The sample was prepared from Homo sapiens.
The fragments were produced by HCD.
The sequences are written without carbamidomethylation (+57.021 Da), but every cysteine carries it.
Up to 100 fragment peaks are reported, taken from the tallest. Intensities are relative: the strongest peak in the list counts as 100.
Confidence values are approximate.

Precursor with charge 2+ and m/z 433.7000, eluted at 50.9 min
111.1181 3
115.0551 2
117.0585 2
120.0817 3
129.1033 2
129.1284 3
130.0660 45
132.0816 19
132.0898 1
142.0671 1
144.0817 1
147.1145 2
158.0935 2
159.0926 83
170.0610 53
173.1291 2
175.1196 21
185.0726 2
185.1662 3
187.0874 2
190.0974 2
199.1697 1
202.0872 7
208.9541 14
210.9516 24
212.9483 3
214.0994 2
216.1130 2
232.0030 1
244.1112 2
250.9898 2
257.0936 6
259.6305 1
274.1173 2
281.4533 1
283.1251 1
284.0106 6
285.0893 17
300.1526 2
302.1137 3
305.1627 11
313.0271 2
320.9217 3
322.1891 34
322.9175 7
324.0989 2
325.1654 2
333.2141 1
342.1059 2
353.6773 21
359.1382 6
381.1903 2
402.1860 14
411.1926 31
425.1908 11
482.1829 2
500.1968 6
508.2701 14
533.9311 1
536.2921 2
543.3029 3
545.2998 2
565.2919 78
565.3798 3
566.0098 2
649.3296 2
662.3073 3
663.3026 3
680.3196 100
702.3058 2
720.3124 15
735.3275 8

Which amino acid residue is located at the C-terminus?
The residue is arginine (R).

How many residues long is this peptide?
Length: 6 residues.

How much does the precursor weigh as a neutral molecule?
865.385 Da, where the mass equals 2 times (m/z − 1.00728).

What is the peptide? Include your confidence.
WDGWFR - 90%

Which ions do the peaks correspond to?
ion	m/z
immonium F	120.0817
y1-NH3	158.0935
immonium W	159.0926
y1	175.1196
int GW-CO	216.1130
int GW	244.1112
a2	274.1173
b2	302.1137
y2-NH3	305.1627
y2	322.1891
b3	359.1382
parent-NH3^2	425.1908
y3	508.2701
y4	565.2919
y5-H2O	662.3073
y5	680.3196